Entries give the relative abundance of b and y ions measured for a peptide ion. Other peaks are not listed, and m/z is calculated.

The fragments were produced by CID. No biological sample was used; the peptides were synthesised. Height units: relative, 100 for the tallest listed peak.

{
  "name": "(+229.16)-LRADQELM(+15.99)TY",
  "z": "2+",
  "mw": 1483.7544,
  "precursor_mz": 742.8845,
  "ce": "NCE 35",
  "mz": [283.129, 343.254, 471.764, 528.306, 570.393, 601.824, 652.348, 685.419, 800.349, 942.521, 1055.605, 1202.640],
  "intensity": [8, 17, 33, 50, 50, 100, 83, 83, 8, 17, 33, 8],
  "ion": ["y2", "b1", "b6^2+", "b7^2+", "b3", "b8^2+", "b9^2+", "b4", "y6", "b6", "b7", "b8"]
}

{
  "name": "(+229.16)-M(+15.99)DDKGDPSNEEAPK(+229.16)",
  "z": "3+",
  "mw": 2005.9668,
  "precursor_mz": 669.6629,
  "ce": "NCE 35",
  "mz": [237.168, 376.276, 377.206, 454.205, 458.750, 473.328, 492.233, 502.731, 544.366, 546.247, 550.793, 603.269, 607.260, 608.306, 636.817, 700.865, 732.312, 735.354, 767.830, 792.376, 802.451, 815.892, 816.356, 907.403, 916.494, 1091.488, 1100.578],
  "intensity": [2, 7, 1, 3, 1, 100, 1, 1, 28, 10, 69, 12, 5, 5, 16, 4, 20, 5, 43, 3, 7, 4, 3, 29, 5, 2, 2],
  "ion": ["y2^2+", "y1", "b1", "b6^2+", "y6^2+", "y2", "b2", "b7^2+", "y3", "b8^2+", "y8^2+", "b9^2+", "b3", "y9^2+", "y10^2+", "y11^2+", "b11^2+", "b4", "b12^2+", "b5", "y5", "y13^2+", "b13^2+", "b6", "y6", "b8", "y8"]
}

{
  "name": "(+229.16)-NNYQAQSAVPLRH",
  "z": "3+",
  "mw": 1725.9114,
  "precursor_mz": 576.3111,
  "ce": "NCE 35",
  "mz": [261.661, 311.195, 312.178, 344.213, 346.714, 390.230, 425.262, 454.259, 458.256, 489.778, 522.315, 621.383, 635.339, 692.420, 749.378, 779.452, 786.428, 820.415, 907.511, 948.474, 978.548, 1035.506, 1106.543, 1205.611],
  "intensity": [9, 12, 3, 1, 1, 3, 3, 4, 14, 8, 100, 38, 20, 18, 34, 26, 33, 18, 5, 5, 3, 2, 4, 3],
  "ion": ["y4^2+", "y5^2+", "y2", "b1", "y6^2+", "y7^2+", "y3", "y8^2+", "b2", "y9^2+", "y4", "y5", "y11^2+", "y6", "b4", "y7", "b12^2+", "b5", "y8", "b6", "y9", "b7", "b8", "b9"]
}

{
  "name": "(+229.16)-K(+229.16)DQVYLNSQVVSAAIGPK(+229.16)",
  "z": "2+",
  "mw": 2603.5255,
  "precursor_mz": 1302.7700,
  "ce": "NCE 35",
  "mz": [376.276, 473.328, 530.350, 587.428, 643.434, 702.455, 714.471, 767.935, 785.508, 817.469, 830.514, 867.004, 872.540, 888.017, 910.520, 929.582, 946.038, 952.046, 971.609, 981.557, 1009.560, 1066.609, 1070.677, 1092.645, 1115.136, 1198.736, 1205.729, 1285.768, 1319.772, 1399.811, 1406.804, 1512.895, 1534.863, 1633.931, 1675.958, 1733.000, 1775.026, 1820.032, 1891.069, 1903.085, 1962.106],
  "intensity": [19, 22, 67, 17, 19, 75, 25, 17, 17, 6, 8, 25, 39, 6, 8, 22, 6, 8, 33, 22, 8, 14, 6, 11, 14, 11, 53, 100, 22, 28, 6, 17, 19, 36, 33, 72, 6, 22, 19, 61, 25],
  "ion": ["y1", "y2", "y3", "b1", "y4", "b2", "y5", "b9^2+", "y6", "b10^2+", "b3", "b11^2+", "y7", "y15^2+", "b12^2+", "b4", "b13^2+", "y16^2+", "y8", "b14^2+", "y17^2+", "b16^2+", "y9", "b5", "b17^2+", "y10", "b6", "y11", "b7", "y12", "b8", "y13", "b9", "b10", "y14", "b11", "y15", "b12", "b13", "y16", "b14"]
}

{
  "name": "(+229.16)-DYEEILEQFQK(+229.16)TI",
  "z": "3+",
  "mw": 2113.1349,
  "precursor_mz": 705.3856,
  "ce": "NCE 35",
  "mz": [233.150, 345.197, 433.271, 497.300, 561.821, 590.407, 618.363, 637.303, 674.906, 718.466, 766.346, 803.948, 865.534, 879.430, 941.504, 992.027, 992.514, 993.593, 1121.556, 1122.636, 1249.615],
  "intensity": [6, 9, 6, 24, 27, 36, 6, 12, 21, 30, 15, 6, 15, 36, 100, 12, 42, 27, 18, 9, 6],
  "ion": ["y2", "b1", "y5^2+", "y6^2+", "y7^2+", "y3", "y8^2+", "b3", "y9^2+", "y4", "b4", "y11^2+", "y5", "b5", "b11^2+", "b12^2+", "b6", "y6", "b7", "y7", "b8"]
}